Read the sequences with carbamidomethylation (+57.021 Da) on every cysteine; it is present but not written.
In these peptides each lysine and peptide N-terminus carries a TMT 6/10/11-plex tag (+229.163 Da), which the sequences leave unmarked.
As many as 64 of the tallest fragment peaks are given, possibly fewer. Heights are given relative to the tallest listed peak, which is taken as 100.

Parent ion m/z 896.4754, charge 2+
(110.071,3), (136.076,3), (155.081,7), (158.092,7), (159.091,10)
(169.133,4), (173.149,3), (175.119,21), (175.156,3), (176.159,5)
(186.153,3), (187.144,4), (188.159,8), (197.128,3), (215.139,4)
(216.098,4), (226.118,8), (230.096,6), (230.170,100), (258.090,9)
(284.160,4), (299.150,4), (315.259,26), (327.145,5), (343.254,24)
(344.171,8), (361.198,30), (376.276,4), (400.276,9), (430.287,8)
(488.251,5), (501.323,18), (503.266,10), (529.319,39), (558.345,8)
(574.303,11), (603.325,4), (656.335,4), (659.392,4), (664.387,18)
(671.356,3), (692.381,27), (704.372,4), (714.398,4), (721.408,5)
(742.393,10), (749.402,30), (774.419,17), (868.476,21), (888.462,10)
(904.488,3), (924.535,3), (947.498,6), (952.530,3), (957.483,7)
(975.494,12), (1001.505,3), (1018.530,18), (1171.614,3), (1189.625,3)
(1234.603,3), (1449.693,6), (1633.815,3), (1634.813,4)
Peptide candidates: {"ISQTDNSITLEWR": "99%"}
Modified residues: only the fixed ones; Formula: C75[13C]4H127N20[15N]O26; Error: -0.2 ppm; Explained intensity: 52%; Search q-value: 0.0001
Fragment ions: 230.170: cleaved tag; 361.198: y2; 315.259: a1; 343.254: b1; 175.119: y1; 1018.530: y8; 774.419: b5; 975.494: b7; 888.462: b6; 159.091: imm W; 344.171: y2-NH3; 430.287: b2; 558.345: b3; 158.092: y1-NH3; 957.483: b7-H2O; 1449.693: y12; 947.498: a7; 704.372: y5; 659.392: b4; 603.325: y4; 1171.614: b9-H2O; 1001.505: y8-NH3; 904.488: y7; 1234.603: y10; 1189.625: b9

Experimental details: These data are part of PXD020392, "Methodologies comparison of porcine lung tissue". The sample was obtained from Sus scrofa domesticus. The study compares lung proteomes of control pigs and pigs that breathed hydrogen sulfide, using this as a test case for MS2, SPS-MS3 and real-time-search MS3 acquisition of TMT-labelled peptides. All conditions are pooled in one TMT 11-plex, so each run holds a mix of control and H2S samples and differs only in acquisition method. Conditions of this sample: material: lung tissue; tmt mix: control and hydrogen sulfide inhalation lung samples; fraction: fraction 4. The proteins were cleaved with trypsin. Instrument used: Orbitrap Fusion Lumos. Fragmentation used: HCD.